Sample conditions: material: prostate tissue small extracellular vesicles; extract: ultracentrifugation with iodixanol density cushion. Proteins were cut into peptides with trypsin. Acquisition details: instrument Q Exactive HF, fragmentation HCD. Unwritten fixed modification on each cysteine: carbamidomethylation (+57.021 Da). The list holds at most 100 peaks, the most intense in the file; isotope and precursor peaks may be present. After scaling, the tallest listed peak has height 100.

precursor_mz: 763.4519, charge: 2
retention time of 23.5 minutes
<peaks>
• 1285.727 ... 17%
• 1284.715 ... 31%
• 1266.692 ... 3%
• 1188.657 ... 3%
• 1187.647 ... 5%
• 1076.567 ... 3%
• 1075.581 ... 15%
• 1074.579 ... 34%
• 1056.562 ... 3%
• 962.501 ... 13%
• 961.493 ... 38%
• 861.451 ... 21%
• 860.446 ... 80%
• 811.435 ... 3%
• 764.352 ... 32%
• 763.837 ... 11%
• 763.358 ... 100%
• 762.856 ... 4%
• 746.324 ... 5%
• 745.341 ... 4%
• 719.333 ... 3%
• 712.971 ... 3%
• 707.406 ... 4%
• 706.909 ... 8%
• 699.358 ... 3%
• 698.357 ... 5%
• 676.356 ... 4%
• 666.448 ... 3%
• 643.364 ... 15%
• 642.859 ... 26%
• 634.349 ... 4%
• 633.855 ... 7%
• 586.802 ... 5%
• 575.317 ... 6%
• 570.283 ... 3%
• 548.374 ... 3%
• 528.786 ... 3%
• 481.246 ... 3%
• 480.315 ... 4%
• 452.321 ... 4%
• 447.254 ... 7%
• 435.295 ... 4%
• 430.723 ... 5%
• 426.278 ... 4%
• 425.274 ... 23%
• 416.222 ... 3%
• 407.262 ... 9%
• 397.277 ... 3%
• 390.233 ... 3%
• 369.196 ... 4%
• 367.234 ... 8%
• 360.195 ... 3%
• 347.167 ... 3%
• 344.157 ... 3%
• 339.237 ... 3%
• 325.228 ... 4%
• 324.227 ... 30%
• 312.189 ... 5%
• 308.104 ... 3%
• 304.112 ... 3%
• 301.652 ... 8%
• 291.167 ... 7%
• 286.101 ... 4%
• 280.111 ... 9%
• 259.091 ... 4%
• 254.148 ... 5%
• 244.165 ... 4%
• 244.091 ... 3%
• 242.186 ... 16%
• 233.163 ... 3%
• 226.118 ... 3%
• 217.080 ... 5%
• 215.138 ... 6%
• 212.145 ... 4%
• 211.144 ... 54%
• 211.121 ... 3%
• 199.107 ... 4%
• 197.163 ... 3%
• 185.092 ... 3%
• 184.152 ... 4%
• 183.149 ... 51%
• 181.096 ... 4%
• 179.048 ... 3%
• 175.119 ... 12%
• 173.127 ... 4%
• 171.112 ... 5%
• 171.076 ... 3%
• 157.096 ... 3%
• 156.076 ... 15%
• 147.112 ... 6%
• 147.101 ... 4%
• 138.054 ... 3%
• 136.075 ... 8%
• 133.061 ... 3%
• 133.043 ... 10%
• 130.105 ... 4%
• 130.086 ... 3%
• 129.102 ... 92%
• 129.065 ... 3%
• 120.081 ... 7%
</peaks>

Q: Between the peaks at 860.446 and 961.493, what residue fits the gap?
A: Difference 101.047, in line with threonine (T) (residue mass 101.048).

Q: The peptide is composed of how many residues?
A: 16 amino acid residues.

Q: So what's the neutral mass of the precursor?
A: The value is 1524.889 Da, the product of (m/z − 1.00728) and 2.

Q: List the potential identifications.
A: LKPILTPSTGAGVGSK (0.99)

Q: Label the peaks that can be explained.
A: 129.102 is y1-H2O, 130.086 is y1-NH3, 130.105 is y1-H2O M+1, 147.112 is y1, 242.186 is b2, 291.167 is y3, 312.189 is int. LTP, 324.227 is int. PIL, 325.228 is int. PIL M+1, 339.237 is b3, 390.233 is y4, 425.274 is int. PILT, 426.278 is int. PILT M+1, 430.723 is y10 2+, 435.295 is b4-NH3, 447.254 is y5, 452.321 is b4, 481.246 is y11 2+, 528.786 is y12-H2O 2+, 548.374 is b5-NH3, 575.317 is y7, 633.855 is y14-H2O 2+, 634.349 is y14-NH3 2+, 642.859 is y14 2+, 643.364 is y14 2+ M+1, 666.448 is b6, 676.356 is y8, 706.909 is y15 2+, 707.406 is y15 2+ M+1, 860.446 is y10, 861.451 is y10 M+1, 961.493 is y11, 962.501 is y11 M+1, 1056.562 is y12-H2O, 1074.579 is y12, 1075.581 is y12 M+1, 1187.647 is y13, 1188.657 is y13 M+1, 1266.692 is y14-H2O, 1284.715 is y14, 1285.727 is y14 M+1

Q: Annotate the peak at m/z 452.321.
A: m/z 452.321: b4, the first 4 residues (LKPI), charge 1+.

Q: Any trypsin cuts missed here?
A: No missed cleavages.

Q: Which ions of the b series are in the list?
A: b2, b3, b4 and b6.